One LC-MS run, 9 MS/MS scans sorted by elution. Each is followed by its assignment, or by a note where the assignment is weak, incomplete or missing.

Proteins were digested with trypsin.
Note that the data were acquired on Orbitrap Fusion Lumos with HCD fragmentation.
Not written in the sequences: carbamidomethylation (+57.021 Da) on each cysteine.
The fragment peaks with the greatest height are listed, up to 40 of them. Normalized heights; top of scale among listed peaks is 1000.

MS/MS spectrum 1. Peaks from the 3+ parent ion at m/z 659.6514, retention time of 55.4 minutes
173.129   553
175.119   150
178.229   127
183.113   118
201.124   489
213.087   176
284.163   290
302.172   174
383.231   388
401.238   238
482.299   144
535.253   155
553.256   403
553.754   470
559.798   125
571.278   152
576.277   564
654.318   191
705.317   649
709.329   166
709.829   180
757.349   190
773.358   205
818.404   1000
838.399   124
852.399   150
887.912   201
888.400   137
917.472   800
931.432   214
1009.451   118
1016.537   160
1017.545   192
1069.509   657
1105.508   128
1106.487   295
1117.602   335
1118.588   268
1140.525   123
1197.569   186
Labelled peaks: 173.129 (a2+), 175.119 (y1+), 183.113 (b2-H2O+), 201.124 (b2+), 535.253 (y8++), 571.278 (y4+), 709.329 (y12++), 709.829 (y12++ M+1), 757.349 (y5+), 773.358 (y14++), 852.399 (y16++), 887.912 (y17++), 931.432 (y18++), 1069.509 (y8+), 1140.525 (y9+), 1197.569 (y10+)
Top hit: ISAGTGAGYGAPSQWMQHR at M+2
P(correct): 0.99
Explained intensity: 34%; Observed mass: 1975.932 Da (M+2 peak); Residues the ladder does not order: G4-T5, G6-A7, G8-Y9, P12-Q14, M16-H18

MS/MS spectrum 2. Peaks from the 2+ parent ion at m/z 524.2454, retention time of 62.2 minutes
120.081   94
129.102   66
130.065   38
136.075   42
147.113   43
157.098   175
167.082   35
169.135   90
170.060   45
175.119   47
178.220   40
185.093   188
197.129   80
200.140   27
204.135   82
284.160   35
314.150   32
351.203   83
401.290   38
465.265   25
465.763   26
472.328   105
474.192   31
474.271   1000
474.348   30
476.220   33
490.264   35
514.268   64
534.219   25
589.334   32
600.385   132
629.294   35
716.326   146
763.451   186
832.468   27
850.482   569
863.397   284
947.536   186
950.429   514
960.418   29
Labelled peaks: 120.081 (immonium F), 129.102 (y1-H2O+), 136.075 (immonium Y), 147.113 (y1+), 157.098 (a2+), 167.082 (b2-H2O+), 185.093 (b2+), 204.135 (y2+), 314.150 (b3-H2O+), 351.203 (y3+), 514.268 (y4+), 534.219 (b5+), 629.294 (y5+), 716.326 (y6+), 863.397 (y7+), 950.429 (y8+)
Top hit: PSFSDYFGK
P(correct): 0.99
Explained intensity: 40%; Observed mass: 1046.476 Da; Residues the ladder does not order: none

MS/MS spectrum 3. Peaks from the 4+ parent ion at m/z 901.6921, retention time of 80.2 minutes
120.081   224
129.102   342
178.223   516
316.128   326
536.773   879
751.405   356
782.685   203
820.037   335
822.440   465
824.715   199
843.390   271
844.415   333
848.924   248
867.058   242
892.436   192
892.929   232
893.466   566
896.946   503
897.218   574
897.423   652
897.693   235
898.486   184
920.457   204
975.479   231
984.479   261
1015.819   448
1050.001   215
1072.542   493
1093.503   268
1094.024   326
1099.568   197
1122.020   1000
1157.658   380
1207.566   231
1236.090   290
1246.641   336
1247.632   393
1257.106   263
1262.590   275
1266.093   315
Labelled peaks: 120.081 (immonium F), 129.102 (y1-H2O+), 316.128 (b2+), 536.773 (y10++), 896.946 (parent-NH3++++), 898.486 (b7+), 975.479 (y9+), 984.479 (y18++), 1015.819 (y29+++), 1050.001 (y19++), 1072.542 (y10+), 1093.503 (b20++), 1122.020 (y21++), 1246.641 (b11+), 1257.106 (b23-NH3++)
Top hit: EWIKPIMFSGGIGSMEADHVSKEPPETGMDVVK at M+2
P(correct): 0.90
Explained intensity: 42%; Observed mass: 3602.739 Da (M+2 peak); Residues the ladder does not order: E1-W2, I3-K4, P5-M7, F8-G11, G13-S14, E16-V20, S21-E23, P25-K33

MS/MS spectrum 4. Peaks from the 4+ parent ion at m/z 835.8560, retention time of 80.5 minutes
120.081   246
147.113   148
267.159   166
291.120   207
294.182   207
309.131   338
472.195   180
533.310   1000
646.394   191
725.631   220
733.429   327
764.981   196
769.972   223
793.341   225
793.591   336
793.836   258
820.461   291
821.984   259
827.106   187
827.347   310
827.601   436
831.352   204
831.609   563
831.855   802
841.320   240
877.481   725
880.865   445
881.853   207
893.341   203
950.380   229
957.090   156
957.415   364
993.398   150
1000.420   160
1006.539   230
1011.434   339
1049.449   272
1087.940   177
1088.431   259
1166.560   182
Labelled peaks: 120.081 (immonium F), 147.113 (y1+), 267.159 (y5++), 291.120 (b3-H2O+), 294.182 (y2+), 309.131 (b3+), 472.195 (b4+), 533.310 (y5+), 646.394 (y6+), 733.429 (y7+), 820.461 (y8+), 831.352 (parent-H2O++++), 831.609 (parent-NH3++++), 831.855 (parent-NH3++++ M+1), 877.481 (y9+), 880.865 (y16++), 950.380 (b7+), 1000.420 (y18-NH3++), 1006.539 (y10+), 1011.434 (b16++), 1049.449 (b8+), 1087.940 (b17++), 1166.560 (y11+)
Top hit: GNHYWEYVFQQQPSQEDCEGSSLPAAFK, carrying a calcium ion in place of two protons (+37.947 Da) at an undetermined site
P(correct): 0.90
Observed mass: 3339.395 Da

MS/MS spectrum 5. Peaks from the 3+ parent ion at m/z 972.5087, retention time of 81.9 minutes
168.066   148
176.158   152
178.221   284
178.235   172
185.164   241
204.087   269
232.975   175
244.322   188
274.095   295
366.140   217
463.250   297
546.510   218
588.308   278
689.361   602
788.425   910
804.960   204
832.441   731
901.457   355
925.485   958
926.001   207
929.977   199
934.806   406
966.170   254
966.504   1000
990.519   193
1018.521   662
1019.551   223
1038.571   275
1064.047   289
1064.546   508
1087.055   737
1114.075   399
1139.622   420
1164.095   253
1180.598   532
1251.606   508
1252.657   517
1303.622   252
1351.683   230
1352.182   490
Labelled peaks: 185.164 (a2+), 463.250 (y8++), 588.308 (y5+), 689.361 (y6+), 788.425 (y7+), 832.441 (y14++), 901.457 (y24+++), 925.485 (y8+), 929.977 (b17-H2O++), 966.170 (parent-H2O+++), 966.504 (parent-NH3+++), 1018.521 (y17++), 1038.571 (y9+), 1064.047 (b19++), 1064.546 (b19++ M+1), 1087.055 (y18++), 1139.622 (y10+), 1164.095 (b21++), 1251.606 (b12+), 1351.683 (y24++), 1352.182 (y24++ M+1)
Top hit: IVGGTQSVHGEWPWQITLHVTSPTQR at M+1
P(correct): 0.90
Explained intensity: 67%; Observed mass: 2914.504 Da (M+1 peak); Residues the ladder does not order: I1-V2, G3-V8, G10-W12, P13-I16, S22-R26

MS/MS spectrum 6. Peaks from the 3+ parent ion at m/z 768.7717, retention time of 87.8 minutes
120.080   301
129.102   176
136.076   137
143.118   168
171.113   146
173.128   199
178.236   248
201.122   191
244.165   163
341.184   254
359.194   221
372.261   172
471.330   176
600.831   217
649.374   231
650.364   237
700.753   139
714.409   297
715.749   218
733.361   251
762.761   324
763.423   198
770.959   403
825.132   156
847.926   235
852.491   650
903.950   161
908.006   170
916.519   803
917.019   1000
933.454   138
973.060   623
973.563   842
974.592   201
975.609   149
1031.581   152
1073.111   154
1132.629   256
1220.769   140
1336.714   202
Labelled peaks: 136.076 (immonium Y), 173.128 (int SI-CO), 201.122 (int SI), 341.184 (b4-H2O+), 359.194 (b4+), 600.831 (y10++), 650.364 (y11++), 714.409 (y12++), 715.749 (y18+++), 762.761 (parent-NH3+++), 770.959 (y13++), 852.491 (y14++), 908.006 (y15-NH3++), 916.519 (y15++), 917.019 (y15++ M+1), 973.060 (y16++), 973.563 (y16++ M+1), 1073.111 (y18++)
Top hit: SASILQYLKVPLVDRATCLR at M+1
P(correct): 0.90
Explained intensity: 63%; Observed mass: 2303.293 Da (M+1 peak); Residues the ladder does not order: S1-A2, S3-I4, P11-R20

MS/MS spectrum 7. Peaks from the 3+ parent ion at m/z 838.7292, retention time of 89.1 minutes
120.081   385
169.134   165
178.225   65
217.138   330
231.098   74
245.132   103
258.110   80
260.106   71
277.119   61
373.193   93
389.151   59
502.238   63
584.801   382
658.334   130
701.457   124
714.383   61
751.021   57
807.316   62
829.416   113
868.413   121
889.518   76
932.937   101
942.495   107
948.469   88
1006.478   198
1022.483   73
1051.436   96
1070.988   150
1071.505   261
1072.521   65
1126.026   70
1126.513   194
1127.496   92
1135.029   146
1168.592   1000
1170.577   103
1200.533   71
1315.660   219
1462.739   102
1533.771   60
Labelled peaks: 120.081 (immonium F), 217.138 (a2+), 245.132 (b2+), 258.110 (int QE), 260.106 (int MQ), 277.119 (int EF), 373.193 (b3+), 389.151 (int MQE), 502.238 (b4+), 584.801 (y9++), 658.334 (y10++), 714.383 (y5+), 829.416 (y6+), 868.413 (y14++), 932.937 (y15++), 942.495 (y7+), 1006.478 (y16++), 1051.436 (b9+), 1070.988 (y17++), 1126.026 (y18-H2O++), 1126.513 (y18-NH3++), 1135.029 (y18++), 1168.592 (y9+), 1200.533 (y19++), 1315.660 (y10+), 1462.739 (y11+), 1533.771 (y12+)
Top hit: IMQEFESDAFFPEIDFEKYK at M+1
P(correct): 0.99
Explained intensity: 78%; Observed mass: 2513.166 Da (M+1 peak); Residues the ladder does not order: S7-D8, P12-E13, F16-K20

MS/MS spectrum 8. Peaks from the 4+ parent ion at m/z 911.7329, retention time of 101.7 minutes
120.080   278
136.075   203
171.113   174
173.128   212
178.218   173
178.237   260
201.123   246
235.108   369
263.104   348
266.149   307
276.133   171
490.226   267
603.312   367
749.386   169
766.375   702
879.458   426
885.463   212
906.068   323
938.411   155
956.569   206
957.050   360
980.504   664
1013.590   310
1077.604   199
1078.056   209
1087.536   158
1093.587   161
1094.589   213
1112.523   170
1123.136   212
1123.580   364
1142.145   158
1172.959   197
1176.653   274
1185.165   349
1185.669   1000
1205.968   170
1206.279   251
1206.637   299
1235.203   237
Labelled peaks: 120.080 (immonium F), 136.075 (immonium Y), 173.128 (a2+), 201.123 (b2+), 490.226 (y4+), 603.312 (y5+), 766.375 (y6+), 879.458 (y7+), 980.504 (y8+), 1093.587 (y9+), 1094.589 (y9+ M+1)
Top hit: SLEYLDLSFNQM[Oxidation]TKLPSGLPVSLLTLYLDNNK at M+1
P(correct): 0.55
Alternative assignments: another sequence or form, 0.45
Observed mass: 3642.902 Da (M+1 peak)

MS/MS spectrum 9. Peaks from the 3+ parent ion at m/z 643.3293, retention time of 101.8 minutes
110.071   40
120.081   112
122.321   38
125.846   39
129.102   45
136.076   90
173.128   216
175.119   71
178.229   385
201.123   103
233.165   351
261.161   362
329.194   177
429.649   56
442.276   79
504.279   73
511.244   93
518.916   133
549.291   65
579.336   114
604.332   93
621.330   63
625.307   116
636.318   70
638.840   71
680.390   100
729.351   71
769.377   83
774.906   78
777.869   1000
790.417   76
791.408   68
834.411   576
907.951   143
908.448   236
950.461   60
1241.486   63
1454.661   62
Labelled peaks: 120.081 (immonium F), 173.128 (int LS-CO), 175.119 (y1+), 201.123 (int LS), 233.165 (a2+), 261.161 (b2+), 504.279 (y4+), 518.916 (y13+++), 777.869 (y13++), 834.411 (y14++), 907.951 (y15++), 908.448 (y15++ M+1), 950.461 (y8+)
Top hit: IFLPWADLSDLMVTER + a sodium ion in place of a proton (+21.982 Da) (site open)
P(correct): 0.40
Alternative assignments: another sequence or form, 0.60
Observed mass: 1926.966 Da